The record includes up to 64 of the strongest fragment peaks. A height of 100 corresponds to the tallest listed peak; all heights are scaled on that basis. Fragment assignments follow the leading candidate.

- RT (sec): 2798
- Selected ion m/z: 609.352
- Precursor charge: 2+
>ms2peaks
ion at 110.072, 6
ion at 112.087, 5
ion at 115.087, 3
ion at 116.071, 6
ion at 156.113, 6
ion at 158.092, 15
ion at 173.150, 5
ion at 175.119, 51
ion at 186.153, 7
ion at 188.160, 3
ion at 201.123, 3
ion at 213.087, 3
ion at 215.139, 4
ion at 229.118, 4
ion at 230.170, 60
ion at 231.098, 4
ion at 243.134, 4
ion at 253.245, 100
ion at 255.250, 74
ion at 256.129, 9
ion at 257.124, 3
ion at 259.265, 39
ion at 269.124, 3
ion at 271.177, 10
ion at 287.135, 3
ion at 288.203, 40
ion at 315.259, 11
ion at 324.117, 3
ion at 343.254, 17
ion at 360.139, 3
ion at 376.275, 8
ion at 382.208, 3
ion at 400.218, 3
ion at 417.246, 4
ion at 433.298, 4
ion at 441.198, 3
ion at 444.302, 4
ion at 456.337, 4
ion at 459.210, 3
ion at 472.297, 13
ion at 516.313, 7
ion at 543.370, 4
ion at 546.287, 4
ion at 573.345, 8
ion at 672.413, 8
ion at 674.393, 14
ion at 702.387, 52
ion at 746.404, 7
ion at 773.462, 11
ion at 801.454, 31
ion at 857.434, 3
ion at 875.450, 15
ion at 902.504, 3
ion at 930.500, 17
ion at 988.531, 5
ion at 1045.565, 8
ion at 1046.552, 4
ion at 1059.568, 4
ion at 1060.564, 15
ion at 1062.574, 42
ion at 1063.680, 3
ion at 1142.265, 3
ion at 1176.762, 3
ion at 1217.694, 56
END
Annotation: imm R-NH3 at 112.087; y1-NH3 at 158.092; y1 at 175.119; cleaved tag at 230.170; y2-NH3 at 271.177; y2 at 288.203; a1 at 315.259; b1 at 343.254; int ETE at 360.139; y3-NH3 at 400.218; y3 at 417.246; a2 at 444.302; int ETEV at 459.210; b2 at 472.297; y4 at 516.313; b3 at 573.345; a4 at 674.393; b4 at 702.387; y6 at 746.404; a5 at 773.462; b5 at 801.454; y7-H2O at 857.434; y7 at 875.450; a6 at 902.504; b6 at 930.500; parent at 1217.694
Best candidate: [TMT6plex]-LETEVELR [0.99]
Chemical formula: C50[13C]4H93N12[15N]O18 | Calculated mass: 1216.6866 Da | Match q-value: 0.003 | Protein's organism: Pisum sativum | Residues the ladder does not order: none

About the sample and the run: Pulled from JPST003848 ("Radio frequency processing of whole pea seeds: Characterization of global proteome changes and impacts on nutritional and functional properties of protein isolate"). The sample comes from Lathyrus oleraceus subsp. oleraceus. Sample conditions: material: seed protein isolate. Protease used: trypsin. Mass spectrometer used: Q Exactive.